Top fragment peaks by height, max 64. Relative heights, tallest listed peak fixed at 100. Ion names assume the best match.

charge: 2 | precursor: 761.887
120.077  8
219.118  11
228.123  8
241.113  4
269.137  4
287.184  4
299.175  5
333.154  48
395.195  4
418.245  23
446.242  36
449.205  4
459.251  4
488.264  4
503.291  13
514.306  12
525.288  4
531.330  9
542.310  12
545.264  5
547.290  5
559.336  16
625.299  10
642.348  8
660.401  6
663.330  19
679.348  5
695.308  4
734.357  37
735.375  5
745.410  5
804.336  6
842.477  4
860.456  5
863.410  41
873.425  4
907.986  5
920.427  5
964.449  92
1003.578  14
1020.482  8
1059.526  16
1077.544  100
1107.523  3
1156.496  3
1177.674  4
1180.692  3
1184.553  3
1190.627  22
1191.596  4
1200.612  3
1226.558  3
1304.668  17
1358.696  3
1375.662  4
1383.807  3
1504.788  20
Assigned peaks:
mz,ion
503.291,y4
663.330,y5
734.357,y6
863.410,y7
964.449,y8
1077.544,y9
1190.627,y10
1304.668,y11
219.118,b2
333.154,b3
446.242,b4
559.336,b5
860.456,b8
1020.482,b9
1107.523,b10
1059.526,y9-H2O
1358.696,y12-NH3
679.348,y12-H2O^2
542.310,b5-NH3
418.245,a4
531.330,a5
299.175,internal-ANI
Best match: FANILTEAC[Carbamidomethyl]SLQR
Probability correct: 99%
Alternatives: none
Modified residues: carbamidomethylation on C9 | Elemental formula: C65H107N19O21S | Theoretical neutral mass: 1521.7610 Da | Intensity explained: 73% | Bonds covered: 9 of 12 | Protein: Acyl-coenzyme A synthetase ACSM3, mitochondrial (Acsm3, Q3UNX5) | Location: 101-113 | Species: Mus musculus | Order not fixed by the main ion series: F1-A2, L11-R13

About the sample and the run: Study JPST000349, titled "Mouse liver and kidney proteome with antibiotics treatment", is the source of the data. The sample is from Mus musculus. Liver and kidney membrane fractions (crude and plasma membrane), digested and analysed on a TripleTOF 5600 in information-dependent acquisition mode. Proteolysis was carried out with trypsin. Instrument of acquisition: TripleTOF 5600.